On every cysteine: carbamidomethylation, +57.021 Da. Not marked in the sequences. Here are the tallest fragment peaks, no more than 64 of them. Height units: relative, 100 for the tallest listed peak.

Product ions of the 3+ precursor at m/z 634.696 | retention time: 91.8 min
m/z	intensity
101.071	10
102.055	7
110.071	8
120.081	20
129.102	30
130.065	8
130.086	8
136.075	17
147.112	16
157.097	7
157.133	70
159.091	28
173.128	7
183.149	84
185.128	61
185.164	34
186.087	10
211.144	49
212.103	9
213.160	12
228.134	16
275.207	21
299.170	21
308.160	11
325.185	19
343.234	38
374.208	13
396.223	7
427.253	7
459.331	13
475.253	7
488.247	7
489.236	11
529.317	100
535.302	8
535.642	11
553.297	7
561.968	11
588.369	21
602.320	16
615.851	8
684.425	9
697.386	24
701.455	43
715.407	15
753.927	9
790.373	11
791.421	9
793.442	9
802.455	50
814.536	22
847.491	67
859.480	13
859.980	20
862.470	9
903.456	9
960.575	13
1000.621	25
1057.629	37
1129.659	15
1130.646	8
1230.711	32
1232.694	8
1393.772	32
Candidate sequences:
1. LANPLYTEWILEAIKK (firm)
Modifications: none | Elemental formula: C91H144N20O24 | Monoisotopic mass: 1901.0662 Da | Backbone bonds with an ion: 13 of 15 | Source protein: Histone acetyltransferase KAT6A (KAT6A, Q92794) | Organism: Homo sapiens | Measured neutral mass: 1901.066 Da | Residues the ladder does not order: L1-A2, A13-I14
Labelled peaks:
y1	147.112
y2	275.207
y4	459.331
y5	588.369
y6	701.455
y7	814.536
y8	1000.621
y9	1129.659
y10	1230.711
y10²⁺	615.851
y11	1393.772
y11²⁺	697.386
y12²⁺	753.927
y13²⁺	802.455
y14²⁺	859.480
b2	185.128
b3	299.170
b4	396.223
y1-H2O	129.102
y1-NH3	130.086
y6-NH3	684.425
y13-H2O²⁺	793.442
a2	157.133
internal-PL-CO	183.149
internal-AN	186.087
internal-PL	211.144
internal-NP	212.103
internal-NPL	325.185
internal-PLY	374.208
internal-ILEA	427.253
internal-PLYT	475.253
internal-NPLY	488.247
internal-PLYTEW	790.373
immonium E	102.055
immonium Y	136.075
immonium W	159.091
y14²⁺ iso1	859.980

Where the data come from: Material from Homo sapiens was analysed. Conditions of this sample: extract: whole proteome; method: triplex SILAC (light/medium/heavy), basic reversed-phase fractionation, Q Exactive; silac mix: light lenalidomide 1 uM, medium lenalidomide 10 uM, heavy DMSO; fraction: 08. Peptides were generated by digestion with trypsin. Fragmentation type: HCD.